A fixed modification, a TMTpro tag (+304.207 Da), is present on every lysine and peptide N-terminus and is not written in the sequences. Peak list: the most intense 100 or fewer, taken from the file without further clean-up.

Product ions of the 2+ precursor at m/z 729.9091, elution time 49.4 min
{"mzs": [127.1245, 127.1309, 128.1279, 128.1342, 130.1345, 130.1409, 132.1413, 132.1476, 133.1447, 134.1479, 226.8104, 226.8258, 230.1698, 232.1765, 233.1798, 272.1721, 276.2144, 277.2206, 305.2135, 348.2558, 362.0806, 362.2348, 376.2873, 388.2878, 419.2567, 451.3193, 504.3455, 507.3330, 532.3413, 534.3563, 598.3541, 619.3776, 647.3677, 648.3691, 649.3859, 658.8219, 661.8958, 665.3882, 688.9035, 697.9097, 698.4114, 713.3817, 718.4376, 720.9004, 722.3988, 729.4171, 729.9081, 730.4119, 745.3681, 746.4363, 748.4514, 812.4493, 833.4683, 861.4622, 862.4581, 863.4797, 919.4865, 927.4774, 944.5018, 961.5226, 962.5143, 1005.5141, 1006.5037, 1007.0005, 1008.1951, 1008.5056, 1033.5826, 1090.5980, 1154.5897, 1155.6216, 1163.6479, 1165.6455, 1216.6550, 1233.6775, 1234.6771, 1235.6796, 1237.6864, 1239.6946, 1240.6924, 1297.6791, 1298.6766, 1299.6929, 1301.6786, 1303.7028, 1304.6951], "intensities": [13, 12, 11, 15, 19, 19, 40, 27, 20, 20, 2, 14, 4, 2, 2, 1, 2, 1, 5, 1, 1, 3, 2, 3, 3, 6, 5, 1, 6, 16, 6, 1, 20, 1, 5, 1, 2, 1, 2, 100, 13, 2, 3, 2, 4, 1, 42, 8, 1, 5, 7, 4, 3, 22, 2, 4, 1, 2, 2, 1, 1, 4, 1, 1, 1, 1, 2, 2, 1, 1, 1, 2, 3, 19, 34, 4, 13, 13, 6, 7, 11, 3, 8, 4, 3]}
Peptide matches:
#1 GGIDVDM(ox)K [0.99]
PTMs: oxidation on M7 | Precursor mass error: -0.6 ppm | Share of listed intensity explained: 71% | Backbone bonds with an ion: 7 of 7 | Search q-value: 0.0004 | Protein's organism: Bdellovibrio bacteriovorus | Residues whose order the peaks leave open: none
Assigned peaks: reporter at 127.1245 | reporter at 127.1309 | reporter at 128.1279 | reporter at 128.1342 | reporter at 130.1345 | reporter at 130.1409 | reporter at 132.1413 | reporter at 132.1476 | reporter at 133.1447 | reporter at 134.1479 | intact tag at 305.2135 | b1+ at 362.2348 | b2+ at 419.2567 | y1+ at 451.3193 | a3+ at 504.3455 | b3+ at 532.3413 | y2-CH4SO+ at 534.3563 | y2+ at 598.3541 | b4+ at 647.3677 | b4+ 13C at 648.3691 | y3-CH4SO+ at 649.3859 | p-CH4SO++ at 697.9097 | p-CH4SO++ 13C at 698.4114 | y3+ at 713.3817 | a5+ at 718.4376 | p-H2O++ at 720.9004 | p++ at 729.9081 | p++ 13C at 730.4119 | b5+ at 746.4363 | y4-CH4SO+ at 748.4514 | y4+ at 812.4493 | a6+ at 833.4683 | b6+ at 861.4622 | b6+ 13C at 862.4581 | y5-CH4SO+ at 863.4797 | y5+ at 927.4774 | b7-CH4SO+ at 944.5018 | b7+ at 1008.5056 | y7-CH4SO+ at 1033.5826

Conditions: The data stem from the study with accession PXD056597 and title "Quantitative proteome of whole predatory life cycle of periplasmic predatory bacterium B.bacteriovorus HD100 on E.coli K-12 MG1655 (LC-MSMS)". Source organism: Bdellovibrio bacteriovorus HD100. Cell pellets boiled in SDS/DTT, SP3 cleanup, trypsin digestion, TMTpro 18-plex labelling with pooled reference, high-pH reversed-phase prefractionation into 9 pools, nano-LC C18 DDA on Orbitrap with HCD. Experimental condition: strain: HD100 and K-12 MG1655; material: cell pellet; genotype: wild type; medium: Ca/HEPES buffer. The peptides result from digestion with trypsin. The experiment used Orbitrap Fusion Lumos as its mass spectrometer.